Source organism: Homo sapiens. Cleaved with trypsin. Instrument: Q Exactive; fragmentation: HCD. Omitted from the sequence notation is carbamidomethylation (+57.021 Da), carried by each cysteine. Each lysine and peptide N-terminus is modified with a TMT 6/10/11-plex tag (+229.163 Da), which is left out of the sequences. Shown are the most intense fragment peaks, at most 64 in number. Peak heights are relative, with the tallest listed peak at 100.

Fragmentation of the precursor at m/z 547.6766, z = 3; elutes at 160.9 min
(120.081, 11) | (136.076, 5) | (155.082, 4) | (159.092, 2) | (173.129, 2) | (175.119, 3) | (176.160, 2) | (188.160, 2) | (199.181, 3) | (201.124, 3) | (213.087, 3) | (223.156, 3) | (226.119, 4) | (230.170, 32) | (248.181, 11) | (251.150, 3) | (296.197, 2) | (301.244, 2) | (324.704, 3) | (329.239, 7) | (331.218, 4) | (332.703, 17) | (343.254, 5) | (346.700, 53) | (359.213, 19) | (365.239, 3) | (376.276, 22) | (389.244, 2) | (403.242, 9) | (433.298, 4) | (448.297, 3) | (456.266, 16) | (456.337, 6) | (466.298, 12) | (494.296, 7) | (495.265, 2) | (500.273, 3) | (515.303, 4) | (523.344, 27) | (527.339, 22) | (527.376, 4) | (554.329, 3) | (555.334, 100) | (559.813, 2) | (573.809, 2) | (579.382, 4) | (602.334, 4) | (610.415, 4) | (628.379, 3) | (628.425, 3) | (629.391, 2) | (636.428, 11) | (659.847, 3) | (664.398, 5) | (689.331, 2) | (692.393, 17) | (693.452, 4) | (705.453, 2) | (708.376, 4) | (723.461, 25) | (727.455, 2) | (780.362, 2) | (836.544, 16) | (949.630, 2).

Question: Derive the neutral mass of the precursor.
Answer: M = (m/z − 1.00728) × 3 = 1640.008 Da.

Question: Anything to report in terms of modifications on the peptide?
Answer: No modification to report.

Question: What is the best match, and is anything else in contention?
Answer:
* EPVHLLSLFK (very high, 99%)

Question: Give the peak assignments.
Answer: F immonium = 120.081, int LS-CO = 173.129, int LS = 201.124, int HL-CO = 223.156, whole tag = 230.170, int HL = 251.150, a1 = 331.218, b4++ = 346.700, b1 = 359.213, y1 = 376.276, b5++ = 403.242, b2 = 456.266, b7-H2O++ = 494.296, y2 = 523.344, a3 = 527.339, b3 = 555.334, y3 = 636.428, a4 = 664.398, b4 = 692.393, y4-H2O = 705.453, y4 = 723.461, y5 = 836.544, y6 = 949.630

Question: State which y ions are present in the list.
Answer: y1, y2, y3, y4, y5 and y6.

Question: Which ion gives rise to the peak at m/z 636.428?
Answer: m/z 636.428 represents y3, namely the last 3 residues (LFK), charge 1+.